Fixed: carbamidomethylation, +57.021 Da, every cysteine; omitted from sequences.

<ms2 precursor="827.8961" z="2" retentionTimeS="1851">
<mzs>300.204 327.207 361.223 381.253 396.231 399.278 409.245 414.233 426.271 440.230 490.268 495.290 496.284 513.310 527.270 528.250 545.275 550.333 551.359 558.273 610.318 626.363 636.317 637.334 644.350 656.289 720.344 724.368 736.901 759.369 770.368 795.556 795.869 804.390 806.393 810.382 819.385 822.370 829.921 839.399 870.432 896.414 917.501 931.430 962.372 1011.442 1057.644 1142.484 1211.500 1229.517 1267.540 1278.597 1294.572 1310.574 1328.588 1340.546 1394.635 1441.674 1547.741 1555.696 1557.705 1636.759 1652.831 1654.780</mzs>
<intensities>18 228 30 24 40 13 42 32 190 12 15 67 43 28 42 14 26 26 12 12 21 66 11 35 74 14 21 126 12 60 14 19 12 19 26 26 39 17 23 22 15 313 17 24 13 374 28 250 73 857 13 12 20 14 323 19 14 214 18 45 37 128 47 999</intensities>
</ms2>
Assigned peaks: 361.223: y3 +VSR, 490.268: y4 +E, 637.334: y5 +F, 724.368: y6 +S, 839.399: y7 +D, 896.414: y8 +G, 1011.442: y9 +D, 1142.484: y10 +M, 1229.517: y11 +S, 1328.588: y12 +V, 1441.674: y13 +L, 1555.696: y14 +N, 327.207: b3 +VNL, 426.271: b4 +V, 513.310: b5 +S, 644.350: b6 +M, 759.369: b7 +D, 931.430: b9 +GD, 1294.572: b12 +SFE, 822.370: y7-NH3, 1211.500: y11-H2O, 1310.574: y12-H2O, 656.289: y12-NH3²⁺, 409.245: b4-NH3, 495.290: b5-H2O, 496.284: b5-NH3, 819.385: precursor-NH3²⁺, 1654.780: precursor
Best hit: VNLVSMDGDSFEVSR, confident, 99%
Modified residues: none | Backbone bonds with an ion: 12 of 14 | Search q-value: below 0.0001 | Protein's organism: Phytophthora nicotianae

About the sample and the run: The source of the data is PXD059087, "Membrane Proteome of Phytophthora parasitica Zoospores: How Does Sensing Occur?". The sample was sourced from Phytophthora nicotianae. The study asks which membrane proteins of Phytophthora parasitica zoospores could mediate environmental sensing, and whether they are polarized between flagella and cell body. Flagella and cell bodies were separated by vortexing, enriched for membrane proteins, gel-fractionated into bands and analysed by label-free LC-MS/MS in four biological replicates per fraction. Conditions of this sample: material: zoospore flagella membrane fraction; time: zoospore stage; medium: V8 liquid medium, then 2% water agar for 7 days, zoospores released in water; extract: membrane-enriched (Mem-PER), SDS-PAGE gel band in-gel tryptic digest. Proteins were cut into peptides with trypsin. Tandem mass spectra were obtained on timsTOF Pro.